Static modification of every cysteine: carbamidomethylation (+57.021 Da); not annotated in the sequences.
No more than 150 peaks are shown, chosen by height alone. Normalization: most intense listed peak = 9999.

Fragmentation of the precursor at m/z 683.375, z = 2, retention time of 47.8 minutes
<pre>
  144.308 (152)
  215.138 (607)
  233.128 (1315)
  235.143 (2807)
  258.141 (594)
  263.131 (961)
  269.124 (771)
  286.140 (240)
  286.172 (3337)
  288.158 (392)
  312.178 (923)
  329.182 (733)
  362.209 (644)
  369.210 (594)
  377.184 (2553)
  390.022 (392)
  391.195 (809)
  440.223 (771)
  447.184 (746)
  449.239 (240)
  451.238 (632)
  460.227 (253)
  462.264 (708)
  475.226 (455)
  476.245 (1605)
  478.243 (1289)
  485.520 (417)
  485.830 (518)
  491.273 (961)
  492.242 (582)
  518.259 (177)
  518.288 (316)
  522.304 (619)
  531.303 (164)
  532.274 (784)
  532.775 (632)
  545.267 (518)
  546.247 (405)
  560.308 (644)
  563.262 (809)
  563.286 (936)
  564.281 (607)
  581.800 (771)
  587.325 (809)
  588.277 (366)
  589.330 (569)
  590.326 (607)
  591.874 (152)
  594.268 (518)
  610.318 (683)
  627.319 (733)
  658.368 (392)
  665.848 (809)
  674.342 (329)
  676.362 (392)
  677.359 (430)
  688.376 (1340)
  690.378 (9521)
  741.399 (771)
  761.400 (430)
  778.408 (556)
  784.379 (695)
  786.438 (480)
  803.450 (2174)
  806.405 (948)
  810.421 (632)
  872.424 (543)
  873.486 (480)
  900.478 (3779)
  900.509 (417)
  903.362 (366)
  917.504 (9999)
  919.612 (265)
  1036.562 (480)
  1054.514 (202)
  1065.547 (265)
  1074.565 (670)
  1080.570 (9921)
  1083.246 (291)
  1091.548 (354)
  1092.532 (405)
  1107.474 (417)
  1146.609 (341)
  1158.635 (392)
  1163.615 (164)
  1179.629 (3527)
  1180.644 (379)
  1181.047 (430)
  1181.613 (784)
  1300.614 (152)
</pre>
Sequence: SVVYNITINSQK (0.99)
PTMs: none
Chemical formula: C60H100N16O20
Calculated mass: 1364.7300 Da
Source protein: Glucosylceramidase (SAMN05444388_101371, A0A1M5GEM5)
Location: 461-472
Species: Flavobacterium johnsoniae
Neutral mass: 1364.735 Da
Residues whose order the peaks leave open: S1-V2, S10-K12
Peak annotations: 215.138 int(IT) | 258.141 y2-NH3 | 286.172 b3 | 329.182 int(NIT) | 362.209 y3 | 377.184 int(VYN) | 391.195 int(YNI) | 449.239 b4 | 476.245 y4 | 492.242 int(YNIT) | 532.274 y9-NH3 2+ | 532.775 y9-NH3 2+ 13C | 545.267 b5-H2O | 546.247 b5-NH3 | 563.286 b5 | 581.800 y10-NH3 2+ | 589.330 y5 | 590.326 y10 2+ | 658.368 b6-H2O | 676.362 b6 | 690.378 y6 | 786.438 y7-NH3 | 803.450 y7 | 873.486 b8-NH3 | 900.478 y8-NH3 | 917.504 y8 | 1074.565 b10-NH3 | 1080.570 y9 | 1179.629 y10

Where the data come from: Source species: Flavobacterium johnsoniae. Sample details: medium: CYE medium. Proteins were cut into peptides with trypsin. The peptides were measured on timsTOF Pro.